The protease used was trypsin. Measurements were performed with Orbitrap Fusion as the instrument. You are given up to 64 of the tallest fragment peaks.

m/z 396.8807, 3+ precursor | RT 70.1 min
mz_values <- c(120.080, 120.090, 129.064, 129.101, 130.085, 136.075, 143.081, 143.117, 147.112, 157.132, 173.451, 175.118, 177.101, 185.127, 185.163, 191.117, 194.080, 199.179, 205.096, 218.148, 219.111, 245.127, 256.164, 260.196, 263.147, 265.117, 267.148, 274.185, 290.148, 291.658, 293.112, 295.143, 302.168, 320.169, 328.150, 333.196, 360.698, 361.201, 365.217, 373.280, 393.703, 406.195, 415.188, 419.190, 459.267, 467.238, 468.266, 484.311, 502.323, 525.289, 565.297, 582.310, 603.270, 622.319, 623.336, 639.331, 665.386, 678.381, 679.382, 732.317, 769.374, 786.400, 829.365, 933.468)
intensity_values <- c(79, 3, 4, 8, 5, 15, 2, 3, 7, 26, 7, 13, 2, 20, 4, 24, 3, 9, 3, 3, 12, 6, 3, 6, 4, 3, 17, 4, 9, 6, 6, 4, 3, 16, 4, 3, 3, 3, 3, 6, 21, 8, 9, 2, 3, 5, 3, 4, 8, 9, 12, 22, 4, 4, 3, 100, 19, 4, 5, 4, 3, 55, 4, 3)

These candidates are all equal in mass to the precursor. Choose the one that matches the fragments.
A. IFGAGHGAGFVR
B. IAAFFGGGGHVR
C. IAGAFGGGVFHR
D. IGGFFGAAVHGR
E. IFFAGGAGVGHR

B
For the b and y ions, the match counts are 2 for A, 15 for B, 2 for C, 2 for D and 4 for E.

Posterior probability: 0.99
Fragment matches:
  639.331 y7
  120.080 imm(F)
  786.400 y8
  157.132 a2
  191.117 AF-CO internal
  582.310 y6
  393.703 y8++
  185.127 b2
  267.148 FF-CO internal
  320.169 y7++
  175.118 y1
  219.111 AF internal
  290.148 AAF internal
  525.289 y5
  291.658 y6++
  467.238 y9++
  295.143 FF internal
  263.147 y5++
  274.185 y2
  933.468 y9
  205.096 FG internal
  256.164 b3
  769.374 y8-NH3
  468.266 y4
  143.081 AA internal
  177.101 FG-CO internal